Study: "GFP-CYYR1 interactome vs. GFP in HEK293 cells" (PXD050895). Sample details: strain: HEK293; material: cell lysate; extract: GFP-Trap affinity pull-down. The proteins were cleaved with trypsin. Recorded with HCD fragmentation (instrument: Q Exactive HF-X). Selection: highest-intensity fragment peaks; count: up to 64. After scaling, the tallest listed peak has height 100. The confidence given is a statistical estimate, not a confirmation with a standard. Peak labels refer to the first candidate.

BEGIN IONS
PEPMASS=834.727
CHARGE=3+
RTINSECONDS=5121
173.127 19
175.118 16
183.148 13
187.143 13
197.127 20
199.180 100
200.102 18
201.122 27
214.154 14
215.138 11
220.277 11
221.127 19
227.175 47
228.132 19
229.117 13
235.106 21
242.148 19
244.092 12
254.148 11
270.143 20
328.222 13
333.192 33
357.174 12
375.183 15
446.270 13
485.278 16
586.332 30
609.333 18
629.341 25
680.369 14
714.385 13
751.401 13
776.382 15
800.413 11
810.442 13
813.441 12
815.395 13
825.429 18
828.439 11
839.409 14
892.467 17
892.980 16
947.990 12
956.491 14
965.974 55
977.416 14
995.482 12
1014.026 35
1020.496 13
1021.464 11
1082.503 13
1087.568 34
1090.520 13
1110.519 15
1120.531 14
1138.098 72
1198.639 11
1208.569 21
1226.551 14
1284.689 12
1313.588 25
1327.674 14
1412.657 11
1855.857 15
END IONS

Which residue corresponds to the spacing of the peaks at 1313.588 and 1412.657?
Between the peaks lies a gap of 99.069, matching valine (V), for which the residue mass is 99.068.

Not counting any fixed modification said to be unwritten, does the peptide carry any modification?
None to report.

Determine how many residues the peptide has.
A total of 23 residues.

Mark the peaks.
y2 +WK: 333.192
y3 +I: 446.270
y4 +Y: 609.333
y5 +A: 680.369
y6 +A: 751.401
y8 +DE: 995.482
y9 +S: 1082.503
y11 +GS: 1226.551
y12 +S: 1313.588
y13 +V: 1412.657
b4: 375.183
b9: 977.416
y11-H2O: 1208.569
b3-H2O: 270.143
b4-H2O: 357.174

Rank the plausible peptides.
SSLSPDDQFLVSGSSDEAAYIWK 0.99

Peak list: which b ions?
b4 and b9.

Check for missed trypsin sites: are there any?
No, none.

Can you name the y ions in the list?
y2, y3, y4, y5, y6, y8, y9, y11, y12 and y13.